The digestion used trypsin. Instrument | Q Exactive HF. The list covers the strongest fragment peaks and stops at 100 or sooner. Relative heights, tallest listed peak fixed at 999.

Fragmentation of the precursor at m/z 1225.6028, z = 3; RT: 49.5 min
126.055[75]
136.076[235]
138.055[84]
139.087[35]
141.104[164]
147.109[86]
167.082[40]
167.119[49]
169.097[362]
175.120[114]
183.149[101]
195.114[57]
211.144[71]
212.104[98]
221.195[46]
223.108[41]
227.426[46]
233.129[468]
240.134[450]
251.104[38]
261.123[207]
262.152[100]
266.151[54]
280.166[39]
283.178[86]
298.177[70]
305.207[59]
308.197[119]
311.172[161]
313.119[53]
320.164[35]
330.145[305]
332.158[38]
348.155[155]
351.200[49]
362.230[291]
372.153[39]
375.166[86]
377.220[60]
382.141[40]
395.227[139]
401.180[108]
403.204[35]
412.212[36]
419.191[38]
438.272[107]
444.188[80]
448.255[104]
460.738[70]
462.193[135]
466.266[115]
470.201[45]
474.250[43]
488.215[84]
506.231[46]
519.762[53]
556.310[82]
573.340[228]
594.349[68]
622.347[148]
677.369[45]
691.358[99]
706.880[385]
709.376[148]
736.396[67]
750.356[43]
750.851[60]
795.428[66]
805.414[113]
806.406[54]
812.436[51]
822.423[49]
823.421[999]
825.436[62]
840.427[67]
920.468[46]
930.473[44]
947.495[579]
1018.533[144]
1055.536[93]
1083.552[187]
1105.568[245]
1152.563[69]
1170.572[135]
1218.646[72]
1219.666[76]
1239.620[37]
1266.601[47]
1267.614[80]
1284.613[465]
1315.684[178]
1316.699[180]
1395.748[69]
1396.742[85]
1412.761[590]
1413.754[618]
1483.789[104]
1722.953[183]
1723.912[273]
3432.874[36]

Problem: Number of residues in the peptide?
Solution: Number of residues: 32.

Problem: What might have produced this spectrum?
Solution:
* [iTRAQ8plex]-GPYSNPYSNPYSASYPAAAPPLSAPNYPTISR: 99%

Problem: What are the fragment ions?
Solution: Imm-Y (136.076), PA-CO internal (141.104), PP-CO internal (167.119), PA internal (169.097), y1 (175.120), PL-CO internal (183.149), PP internal (195.114), PL internal (211.144), NP internal (212.104), YS-CO internal (223.108), PY-CO internal (233.129), PAA internal (240.134), YS internal (251.104), PY internal (261.123), y2 (262.152), APP internal (266.151), PLS-H2O internal (280.166), PLS internal (298.177), PPL internal (308.197), PAAA internal (311.172), PYS-H2O internal (330.145), YPA internal (332.158), PYS internal (348.155), b1 (362.230), NPY internal (375.166), PPLS internal (395.227), PYSA internal (419.191), PPLSA internal (466.266), y8 2+ (474.250), y5-NH3 (556.310), y5 (573.340), a3 (594.349), b3 (622.347), y13 2+ (706.880), b4 (709.376), y6 (736.396), a5 (795.428), b5-H2O (805.414), b5-NH3 (806.406), b5 (823.421), b6 (920.468), y8-NH3 (930.473), y8 (947.495), y9 (1018.533), b7 (1083.552), y10 (1105.568), b8-H2O (1152.563), b8 (1170.572), y11 (1218.646), b9-H2O (1266.601), b9-NH3 (1267.614), b9 (1284.613), y12 (1315.684), y12 isotope (1316.699), y13-NH3 (1395.748), y13-NH3 isotope (1396.742), y13 (1412.761), y13 isotope (1413.754), y14 (1483.789)

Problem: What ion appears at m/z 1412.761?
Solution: Peak at m/z 1412.761, assigned y13: the last 13 residues (PPLSAPNYPTISR), charge 1+.

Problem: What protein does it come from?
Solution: Fibulin-5 (FBLN5, A0A8C2PBW8), residues 91 to 122.

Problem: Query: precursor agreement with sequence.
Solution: -3.5 ppm, based on a calculated m/z of 1225.6071.

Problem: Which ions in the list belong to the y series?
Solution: y1, y2, y5, y6, y8, y9, y10, y11, y12, y13 and y14.